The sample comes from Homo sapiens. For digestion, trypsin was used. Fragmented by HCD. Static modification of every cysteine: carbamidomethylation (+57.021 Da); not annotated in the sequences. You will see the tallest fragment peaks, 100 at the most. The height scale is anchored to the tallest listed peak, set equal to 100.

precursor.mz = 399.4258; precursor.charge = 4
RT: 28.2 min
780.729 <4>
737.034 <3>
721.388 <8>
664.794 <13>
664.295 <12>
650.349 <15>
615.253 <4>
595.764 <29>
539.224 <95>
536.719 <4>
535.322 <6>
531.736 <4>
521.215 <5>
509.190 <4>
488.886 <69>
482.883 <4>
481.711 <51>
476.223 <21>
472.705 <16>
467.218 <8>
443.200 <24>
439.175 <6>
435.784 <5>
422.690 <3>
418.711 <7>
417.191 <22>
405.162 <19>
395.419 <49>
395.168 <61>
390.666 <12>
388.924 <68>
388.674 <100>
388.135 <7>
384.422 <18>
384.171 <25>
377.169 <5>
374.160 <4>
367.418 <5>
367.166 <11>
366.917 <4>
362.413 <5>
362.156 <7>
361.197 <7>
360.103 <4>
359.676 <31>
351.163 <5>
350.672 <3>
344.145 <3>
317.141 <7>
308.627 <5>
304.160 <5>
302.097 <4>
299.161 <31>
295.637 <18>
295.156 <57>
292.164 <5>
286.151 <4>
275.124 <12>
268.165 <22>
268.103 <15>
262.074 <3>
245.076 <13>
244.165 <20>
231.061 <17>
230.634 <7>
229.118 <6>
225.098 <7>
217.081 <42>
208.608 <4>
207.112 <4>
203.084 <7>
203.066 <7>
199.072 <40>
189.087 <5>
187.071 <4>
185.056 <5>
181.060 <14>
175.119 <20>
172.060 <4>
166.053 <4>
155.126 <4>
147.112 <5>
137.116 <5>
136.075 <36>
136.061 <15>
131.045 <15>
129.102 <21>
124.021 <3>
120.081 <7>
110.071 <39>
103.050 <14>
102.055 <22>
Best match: [+43.0058]-SHHLDEDEERER (high, 99%)
Calculated mass: 1593.6768 Da; Intensity explained: 54%; Source protein: BTB/POZ domain-containing adapter for CUL3-mediated RhoA degradation protein 3 (KCTD10, Q9H3F6); Protein positions: 282-293; Species: Homo sapiens; Measured neutral mass: 1593.674 Da; Order not shown by the fragments: none
Peaks accounted for:
y8^2+ 539.224
y11^3+ 488.886
precursor-NH3^4+ 395.168
y4^2+ 295.156
y7^2+ 481.711
precursor-NH3^4+ 13C 395.419
DE-CO internal 217.081
H immonium 110.071
y5^2+ 359.676
y9^2+ 595.764
y10^3+ 443.200
y6^2+ 417.191
E immonium 102.055
y1 175.119
b3 405.162
y7-H2O^2+ 472.705
b1 131.045
b2 268.103
a1 103.050
y10^2+ 13C 664.794
DE internal 245.076
HH internal 275.124
y10^2+ 664.295
b3^2+ 203.084
b5^2+ 317.141
y3^2+ 230.634
LD internal 229.118
b7^2+ 439.175
a3 377.169
y2 304.160
y5-NH3^2+ 351.163
y11^4+ 366.917
DED internal 360.103
y2-H2O 286.151
y5-H2O^2+ 350.672